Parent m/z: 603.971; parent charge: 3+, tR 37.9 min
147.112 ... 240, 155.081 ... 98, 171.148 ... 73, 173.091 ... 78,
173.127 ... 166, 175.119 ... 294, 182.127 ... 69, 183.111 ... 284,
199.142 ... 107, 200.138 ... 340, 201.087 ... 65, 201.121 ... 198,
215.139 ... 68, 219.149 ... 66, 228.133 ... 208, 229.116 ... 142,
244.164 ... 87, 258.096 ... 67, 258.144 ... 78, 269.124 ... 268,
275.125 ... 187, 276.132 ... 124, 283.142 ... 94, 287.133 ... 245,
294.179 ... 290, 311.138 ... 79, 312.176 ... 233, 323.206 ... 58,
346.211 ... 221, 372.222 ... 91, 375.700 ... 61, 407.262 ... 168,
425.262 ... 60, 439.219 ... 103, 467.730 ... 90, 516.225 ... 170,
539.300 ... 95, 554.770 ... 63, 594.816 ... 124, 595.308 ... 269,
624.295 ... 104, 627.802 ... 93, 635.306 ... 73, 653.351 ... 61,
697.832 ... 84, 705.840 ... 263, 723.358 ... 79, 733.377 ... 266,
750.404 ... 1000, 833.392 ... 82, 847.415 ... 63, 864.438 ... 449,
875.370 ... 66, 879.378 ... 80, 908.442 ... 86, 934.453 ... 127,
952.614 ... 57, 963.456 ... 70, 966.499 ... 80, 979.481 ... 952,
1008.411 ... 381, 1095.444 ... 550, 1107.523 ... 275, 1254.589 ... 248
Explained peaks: 155.081 -> b2-H2O | 173.091 -> b2 | 175.119 -> y1 | 200.138 -> internal-NI-CO | 228.133 -> internal-NI | 269.124 -> b3-H2O | 276.132 -> internal-FQ | 287.133 -> b3 | 312.176 -> y2 | 375.700 -> y6++ | 425.262 -> y3 | 539.300 -> y4 | 627.802 -> y10++ | 653.351 -> y5 | 705.840 -> y12++ | 733.377 -> y6-NH3 | 750.404 -> y6 | 847.415 -> y7-NH3 | 864.438 -> y7 | 979.481 -> y8 | 1107.523 -> y9 | 1254.589 -> y10
Possible peptides:
1. ATNIGVFQDNPNNLHR - 0.99
Modifications: none
Formula: C77H120N26O25
Monoisotopic mass: 1808.8918 Da
Bond coverage: 13 of 15
Order not fixed by the main ion series: A1-T2, G5-V6

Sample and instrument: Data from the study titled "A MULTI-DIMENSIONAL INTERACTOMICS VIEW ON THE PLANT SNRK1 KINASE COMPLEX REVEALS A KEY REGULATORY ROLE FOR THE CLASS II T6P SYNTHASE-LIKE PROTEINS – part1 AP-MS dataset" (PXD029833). Taxonomy: Arabidopsis thaliana. Proteolysis was carried out with trypsin.